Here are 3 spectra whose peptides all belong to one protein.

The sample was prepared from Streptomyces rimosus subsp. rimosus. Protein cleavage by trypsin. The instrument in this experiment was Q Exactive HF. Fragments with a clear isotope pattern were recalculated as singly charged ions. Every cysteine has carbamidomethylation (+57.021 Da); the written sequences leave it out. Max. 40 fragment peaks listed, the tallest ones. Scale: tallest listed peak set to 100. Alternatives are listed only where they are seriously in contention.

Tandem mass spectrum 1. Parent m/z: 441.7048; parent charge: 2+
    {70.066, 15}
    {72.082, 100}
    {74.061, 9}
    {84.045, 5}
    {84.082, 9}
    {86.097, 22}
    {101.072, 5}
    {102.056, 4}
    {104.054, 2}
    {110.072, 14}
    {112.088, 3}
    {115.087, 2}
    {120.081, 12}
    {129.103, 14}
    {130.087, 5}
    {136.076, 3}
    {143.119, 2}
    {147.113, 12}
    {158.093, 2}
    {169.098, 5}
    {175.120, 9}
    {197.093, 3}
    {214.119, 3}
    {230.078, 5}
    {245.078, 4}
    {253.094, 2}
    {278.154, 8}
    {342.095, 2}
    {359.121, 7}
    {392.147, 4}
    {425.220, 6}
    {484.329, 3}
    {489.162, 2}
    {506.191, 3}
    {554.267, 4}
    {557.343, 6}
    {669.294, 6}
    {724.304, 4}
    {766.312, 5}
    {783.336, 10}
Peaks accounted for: 147.11 [y1 +K] | 278.15 [y2 +M] | 425.22 [y3 +F] | 554.27 [y4 +E] | 669.29 [y5 +D] | 783.34 [y6 +N] | 214.12 [b2 +VN] | 129.10 [y1-H2O] | 130.09 [y1-NH3] | 766.31 [y6-NH3] | 197.09 [b2-NH3] | 230.08 [internal ND] | 245.08 [internal DE] | 359.12 [internal NDE] | 392.15 [internal DEF] | 506.19 [internal NDEF] | 72.08 [V immonium] | 84.05 [E-H2O immonium] | 84.08 [K-NH3 immonium] | 102.06 [E immonium] | 104.05 [M immonium] | 120.08 [F immonium]
Peptide candidates:
1) VNDEFMK [0.99]

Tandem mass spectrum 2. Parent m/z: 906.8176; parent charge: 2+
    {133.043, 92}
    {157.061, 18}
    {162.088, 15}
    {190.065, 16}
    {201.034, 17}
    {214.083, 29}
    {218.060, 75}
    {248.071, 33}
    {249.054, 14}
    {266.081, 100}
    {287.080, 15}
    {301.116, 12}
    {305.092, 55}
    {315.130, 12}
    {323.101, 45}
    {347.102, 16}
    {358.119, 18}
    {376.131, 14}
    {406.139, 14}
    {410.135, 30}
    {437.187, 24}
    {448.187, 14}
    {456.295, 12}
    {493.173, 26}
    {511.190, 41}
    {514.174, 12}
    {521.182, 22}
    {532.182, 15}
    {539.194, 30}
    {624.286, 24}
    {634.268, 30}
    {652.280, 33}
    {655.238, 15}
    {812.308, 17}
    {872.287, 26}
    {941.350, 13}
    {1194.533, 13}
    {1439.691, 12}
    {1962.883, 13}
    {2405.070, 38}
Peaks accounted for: 266.08 [y2 +CS] | 323.10 [y3 +G] | 410.14 [y4 +S] | 655.24 [y7 +GST] | 872.29 [y9 +GC] | 376.13 [b4] | 539.19 [b5 +Y] | 652.28 [b6 +L] | 812.31 [b7 +C] | 941.35 [b8 +E] | 248.07 [y2-H2O] | 305.09 [y3-H2O] | 493.17 [y5-H2O] | 358.12 [b4-H2O] | 521.18 [b5-H2O] | 634.27 [b6-H2O] | 624.29 [a6] | 190.07 [internal GC-CO] | 218.06 [internal GC] | 347.10 [internal CEG] | 406.14 [internal CGST] | 437.19 [internal CYL] | 133.04 [C(cam) immonium]
Peptide candidates:
1) AGSCYLCEGCGSTSGCS [0.99]

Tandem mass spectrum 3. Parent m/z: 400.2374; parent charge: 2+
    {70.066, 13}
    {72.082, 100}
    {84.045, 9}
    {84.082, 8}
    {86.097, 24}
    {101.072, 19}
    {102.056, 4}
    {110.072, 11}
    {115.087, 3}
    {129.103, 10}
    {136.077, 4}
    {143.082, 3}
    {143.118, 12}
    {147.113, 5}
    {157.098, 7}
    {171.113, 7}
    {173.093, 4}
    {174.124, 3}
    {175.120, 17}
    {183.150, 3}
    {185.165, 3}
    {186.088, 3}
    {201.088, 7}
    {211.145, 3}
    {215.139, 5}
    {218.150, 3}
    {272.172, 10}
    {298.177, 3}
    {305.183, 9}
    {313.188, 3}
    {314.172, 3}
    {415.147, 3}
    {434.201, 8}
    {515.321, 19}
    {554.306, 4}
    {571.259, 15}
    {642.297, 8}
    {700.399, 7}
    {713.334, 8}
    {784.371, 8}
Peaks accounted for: 147.11 [y1 +K] | 218.15 [y2 +A] | 305.18 [y3 +S] | 515.32 [y5 +PL] | 700.40 [y7 +GQ] | 157.10 [b2 +VG] | 313.19 [y6-H2O++] | 129.10 [a2] | 183.15 [internal PL-CO] | 186.09 [internal GQ] | 211.15 [internal PL] | 298.18 [internal PLS] | 70.07 [P immonium] | 72.08 [V immonium] | 84.05 [Q-NH3 immonium] | 84.08 [K-NH3 immonium] | 86.10 [L/I immonium] | 101.07 [Q immonium]
Peptide candidates:
1) VGQPLSAK [0.99]

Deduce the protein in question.
Vitamin B12-dependent ribonucleotide reductase (nrdJ, A0ABY3YX39).

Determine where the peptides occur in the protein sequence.
VNDEFMK (293-299), VGQPLSAK (703-710), AGSCYLCEGCGSTSGCS (942-958).

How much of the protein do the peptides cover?
Of the 958 residues in the protein, the peptides cover 32, or 3%.